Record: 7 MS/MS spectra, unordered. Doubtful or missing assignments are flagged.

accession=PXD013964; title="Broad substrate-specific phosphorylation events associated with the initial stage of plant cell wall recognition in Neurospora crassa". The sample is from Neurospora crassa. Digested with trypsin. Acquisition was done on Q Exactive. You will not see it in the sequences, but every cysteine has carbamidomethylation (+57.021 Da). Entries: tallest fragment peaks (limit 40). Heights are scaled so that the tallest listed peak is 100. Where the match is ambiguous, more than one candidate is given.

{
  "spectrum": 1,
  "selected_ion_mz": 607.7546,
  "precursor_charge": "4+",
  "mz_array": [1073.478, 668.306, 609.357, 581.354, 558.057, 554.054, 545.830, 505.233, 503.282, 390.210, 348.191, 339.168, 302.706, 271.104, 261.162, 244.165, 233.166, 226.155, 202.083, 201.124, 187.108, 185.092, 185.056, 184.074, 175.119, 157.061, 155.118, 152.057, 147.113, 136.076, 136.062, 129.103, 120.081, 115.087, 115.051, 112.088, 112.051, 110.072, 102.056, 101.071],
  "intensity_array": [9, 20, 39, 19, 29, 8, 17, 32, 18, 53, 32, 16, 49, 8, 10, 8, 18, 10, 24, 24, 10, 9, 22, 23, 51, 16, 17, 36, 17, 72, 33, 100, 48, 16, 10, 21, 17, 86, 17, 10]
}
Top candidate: SNS[+79.9663]IQSAHSHSHGYNAYDSQR picked at isotope +2
Assignment confidence: 40%
Close rivals: SNSIQS[+79.9663]AHSHSHGYNAYDSQR picked at isotope +2 (15%); SNSIQSAHS[+79.9663]HSHGYNAYDSQR picked at isotope +2 (10%); SNSIQSAHSHS[+79.9663]HGYNAYDSQR picked at isotope +2 (10%)
These differ only in where the modification sits.
Assigned peaks for the leading candidate:
110.072 → Imm-H
136.076 → Imm-Y
390.210 → y3
175.119 → y1
505.233 → y4
202.083 → b2
184.074 → b2-H2O
185.056 → b2-NH3
112.088 → Imm-R-NH3
668.306 → y5
101.071 → Imm-Q
1073.478 → y9
271.104 → b3-H3PO4

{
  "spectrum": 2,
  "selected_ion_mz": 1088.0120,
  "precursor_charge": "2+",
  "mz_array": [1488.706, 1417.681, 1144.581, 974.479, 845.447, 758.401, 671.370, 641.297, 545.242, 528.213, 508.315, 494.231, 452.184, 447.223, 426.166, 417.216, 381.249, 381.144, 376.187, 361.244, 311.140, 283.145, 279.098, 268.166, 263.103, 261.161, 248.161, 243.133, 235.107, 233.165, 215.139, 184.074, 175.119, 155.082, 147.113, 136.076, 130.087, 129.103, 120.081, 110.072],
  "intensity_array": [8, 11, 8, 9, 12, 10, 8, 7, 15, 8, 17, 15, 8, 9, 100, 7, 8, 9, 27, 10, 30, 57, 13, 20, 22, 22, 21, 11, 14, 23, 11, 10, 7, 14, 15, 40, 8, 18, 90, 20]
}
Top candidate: FYDFLAGSEGIESSYFLTK picked at isotope +1
Assignment confidence: 99%
Modifications: none; Calculated monoisotopic mass: 2173.0256 Da
Assigned peaks:
426.166 → b3
120.081 → Imm-F
283.145 → a2
136.076 → Imm-Y
311.140 → b2
376.187 → internal-DFL
233.165 → internal-FL-CO
261.161 → internal-FL
263.103 → internal-DF
248.161 → y2
129.103 → y1-H2O
508.315 → y4
147.113 → y1
235.107 → internal-DF-CO
279.098 → internal-YD
845.447 → y7
215.139 → internal-LT
1417.681 → y13
243.133 → internal-IE
758.401 → y6
361.244 → y3
974.479 → y8
447.223 → internal-DFLA
671.370 → y5
1144.581 → y10
130.087 → y1-NH3
1488.706 → y14

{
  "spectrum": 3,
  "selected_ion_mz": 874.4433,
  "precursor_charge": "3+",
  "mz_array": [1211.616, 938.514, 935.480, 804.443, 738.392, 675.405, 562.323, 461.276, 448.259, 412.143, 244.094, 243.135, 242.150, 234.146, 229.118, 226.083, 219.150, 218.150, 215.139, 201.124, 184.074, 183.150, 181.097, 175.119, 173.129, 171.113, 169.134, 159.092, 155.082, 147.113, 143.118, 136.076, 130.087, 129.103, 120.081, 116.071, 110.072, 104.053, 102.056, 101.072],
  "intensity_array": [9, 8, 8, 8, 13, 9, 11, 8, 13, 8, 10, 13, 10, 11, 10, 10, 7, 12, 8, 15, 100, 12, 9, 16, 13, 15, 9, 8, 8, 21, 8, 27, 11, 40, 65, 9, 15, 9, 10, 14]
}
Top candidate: ENADVNGAMLQNFLDALEITGAVSK picked at isotope +1
Assignment confidence: 65%
Close rivals: ENADVN[+0.9840]GAMLQNFLDALEITGAVSK (20%)
Either deamidation, or the instrument picked a heavier isotope.
Assigned peaks for the leading candidate:
120.081 → Imm-F
129.103 → y1-H2O
147.113 → y1
101.072 → Imm-Q
234.146 → y2
562.323 → y6
130.087 → y1-NH3
102.056 → a1
244.094 → b2
226.083 → b2-H2O
104.053 → Imm-M
675.405 → y7
804.443 → y8
461.276 → y5
412.143 → b4-H2O

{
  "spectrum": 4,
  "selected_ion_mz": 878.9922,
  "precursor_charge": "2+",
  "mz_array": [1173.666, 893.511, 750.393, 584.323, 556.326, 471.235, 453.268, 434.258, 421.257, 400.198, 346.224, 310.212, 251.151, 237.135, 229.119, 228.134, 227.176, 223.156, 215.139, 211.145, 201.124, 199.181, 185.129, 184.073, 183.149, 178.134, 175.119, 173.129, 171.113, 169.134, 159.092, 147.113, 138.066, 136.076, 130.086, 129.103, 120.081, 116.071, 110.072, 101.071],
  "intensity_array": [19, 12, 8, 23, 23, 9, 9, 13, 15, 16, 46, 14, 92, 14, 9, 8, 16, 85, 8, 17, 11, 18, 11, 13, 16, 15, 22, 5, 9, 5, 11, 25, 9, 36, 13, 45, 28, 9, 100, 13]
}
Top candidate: HLLGYPIVE[+14.0157]SSISTVK
Assignment confidence: 35%
Assigned peaks:
110.072 → Imm-H
251.151 → b2
223.156 → a2
346.224 → b3-H2O
129.103 → y1-H2O
136.076 → Imm-Y
147.113 → y1
556.326 → a5
584.323 → b5
1173.666 → y11
199.181 → internal-LL-CO
211.145 → internal-PI
227.176 → internal-LL
183.149 → internal-PI-CO
421.257 → b4
310.212 → internal-PIV
130.086 → y1-NH3
434.258 → y4
893.511 → b8
201.124 → internal-SI
453.268 → internal-PIVE[+14.0157]
171.113 → internal-LG
173.129 → internal-SI-CO

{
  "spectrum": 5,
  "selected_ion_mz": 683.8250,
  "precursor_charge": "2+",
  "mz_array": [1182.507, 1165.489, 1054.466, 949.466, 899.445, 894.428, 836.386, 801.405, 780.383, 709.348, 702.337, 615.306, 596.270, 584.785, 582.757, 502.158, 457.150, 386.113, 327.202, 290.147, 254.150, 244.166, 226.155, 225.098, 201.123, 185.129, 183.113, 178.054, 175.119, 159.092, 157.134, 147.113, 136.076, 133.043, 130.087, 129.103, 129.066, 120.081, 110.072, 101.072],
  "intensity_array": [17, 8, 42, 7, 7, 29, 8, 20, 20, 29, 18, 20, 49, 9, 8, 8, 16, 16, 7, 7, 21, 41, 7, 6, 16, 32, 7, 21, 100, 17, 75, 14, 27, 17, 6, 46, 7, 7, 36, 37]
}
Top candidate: AIQCNAIYE[+14.0157]DR
Assignment confidence: 85%
Modifications: methylation on E9; Calculated monoisotopic mass: 1365.6347 Da
Assigned peaks:
175.119 → y1
157.134 → a2
596.270 → y4
1054.466 → y8
101.072 → Imm-Q
185.129 → b2
709.348 → y5
894.428 → y7
136.076 → Imm-Y
780.383 → y6
1182.507 → y9
133.043 → Imm-C(cam)
1165.489 → y9-NH3
582.757 → y9-H2O 2+
290.147 → y2

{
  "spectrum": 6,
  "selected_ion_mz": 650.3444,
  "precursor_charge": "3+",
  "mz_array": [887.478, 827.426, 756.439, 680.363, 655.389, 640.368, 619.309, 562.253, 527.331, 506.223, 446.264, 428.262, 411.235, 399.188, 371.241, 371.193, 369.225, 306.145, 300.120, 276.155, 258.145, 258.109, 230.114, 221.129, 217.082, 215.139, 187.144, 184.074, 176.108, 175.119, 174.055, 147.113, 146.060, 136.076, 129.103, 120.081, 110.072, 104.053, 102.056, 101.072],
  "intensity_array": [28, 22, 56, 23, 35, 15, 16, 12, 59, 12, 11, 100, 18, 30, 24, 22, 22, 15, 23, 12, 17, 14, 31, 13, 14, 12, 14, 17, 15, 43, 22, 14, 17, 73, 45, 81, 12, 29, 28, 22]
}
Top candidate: FTQELLSELMTQVGPVR picked at isotope +1
Assignment confidence: 99%
Modifications: none; Calculated monoisotopic mass: 1947.0135 Da
Assigned peaks:
428.262 → y4
120.081 → Imm-F
527.331 → y5
756.439 → y7
175.119 → y1
655.389 → y6
230.114 → internal-TQ
104.053 → Imm-M
887.478 → y8
102.056 → Imm-E
371.241 → y3
101.072 → Imm-Q
371.193 → internal-QEL
411.235 → y4-NH3
619.309 → b5
217.082 → internal-SE
258.109 → internal-QE
221.129 → a2
506.223 → b4

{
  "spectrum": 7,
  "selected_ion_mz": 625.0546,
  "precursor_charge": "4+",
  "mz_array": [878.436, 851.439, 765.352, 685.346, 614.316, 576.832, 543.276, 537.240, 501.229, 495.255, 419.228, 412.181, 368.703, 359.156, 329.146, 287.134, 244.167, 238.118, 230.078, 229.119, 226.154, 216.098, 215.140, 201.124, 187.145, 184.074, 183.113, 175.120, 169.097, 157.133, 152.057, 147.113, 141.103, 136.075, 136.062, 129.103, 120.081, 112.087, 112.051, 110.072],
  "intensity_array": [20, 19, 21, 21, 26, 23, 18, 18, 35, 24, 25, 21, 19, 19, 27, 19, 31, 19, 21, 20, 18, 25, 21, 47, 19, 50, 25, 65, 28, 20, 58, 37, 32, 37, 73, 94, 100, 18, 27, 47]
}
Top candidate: ITDAAAAAVNDVTNALANTS[+79.9663]LTGNK picked at isotope +1
Assignment confidence: 40%
Close rivals: ITDAAAAAVNDVTNALANT[+79.9663]SLTGNK picked at isotope +1 (20%); ITDAAAAAVNDVT[+79.9663]NALANTSLTGNK picked at isotope +1 (5%)
These differ only in where the modification sits.
Assigned peaks for the leading candidate:
129.103 → y1-H2O
147.113 → y1
614.316 → b7
419.228 → y4
215.140 → b2
685.346 → b8
187.145 → a2
543.276 → b6